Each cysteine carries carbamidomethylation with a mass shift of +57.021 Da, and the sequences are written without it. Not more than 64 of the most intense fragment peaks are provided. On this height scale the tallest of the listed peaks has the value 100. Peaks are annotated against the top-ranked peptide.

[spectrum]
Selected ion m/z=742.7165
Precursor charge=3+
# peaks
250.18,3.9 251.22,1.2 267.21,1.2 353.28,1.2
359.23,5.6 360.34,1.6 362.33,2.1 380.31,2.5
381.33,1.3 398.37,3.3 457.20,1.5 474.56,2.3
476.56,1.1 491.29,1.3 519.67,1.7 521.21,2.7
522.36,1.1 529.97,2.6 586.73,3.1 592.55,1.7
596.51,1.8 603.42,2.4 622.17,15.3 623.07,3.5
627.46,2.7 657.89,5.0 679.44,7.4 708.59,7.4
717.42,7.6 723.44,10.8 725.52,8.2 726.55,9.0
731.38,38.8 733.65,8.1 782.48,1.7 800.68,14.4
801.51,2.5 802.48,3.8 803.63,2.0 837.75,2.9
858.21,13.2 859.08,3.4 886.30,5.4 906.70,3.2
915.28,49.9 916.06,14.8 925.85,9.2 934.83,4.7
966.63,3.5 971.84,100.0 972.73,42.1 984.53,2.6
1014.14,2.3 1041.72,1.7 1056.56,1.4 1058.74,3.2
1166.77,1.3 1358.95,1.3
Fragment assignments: 359.23 is y3, 360.34 is y3 M+1, 380.31 is b3-H2O, 398.37 is b3, 529.97 is y9++, 603.42 is y5, 622.17 is y11++, 627.46 is b5, 679.44 is y12++, 723.44 is b6-NH3, 731.38 is y6, 800.68 is y14++, 802.48 is y7, 803.63 is y7 M+1, 858.21 is y15++, 915.28 is y16++, 925.85 is b16-H2O++ or b16-NH3++, 971.84 is y17++, 984.53 is b8, 1058.74 is y9
First choice: [+42.0106]-NKLNDLEDALQQAKEDLAR - 0.55 or NK[+42.0106]LNDLEDALQQAKEDLAR - 0.35
Same sequence; the site is what is uncertain.
Observed mass: 2225.128 Da

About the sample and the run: Organism(s): Arabidopsis thaliana. Enzymatic digestion was performed using trypsin. Instrument | LTQ Orbitrap Velos. The fragment scans are low resolution (about ±0.5 m/z).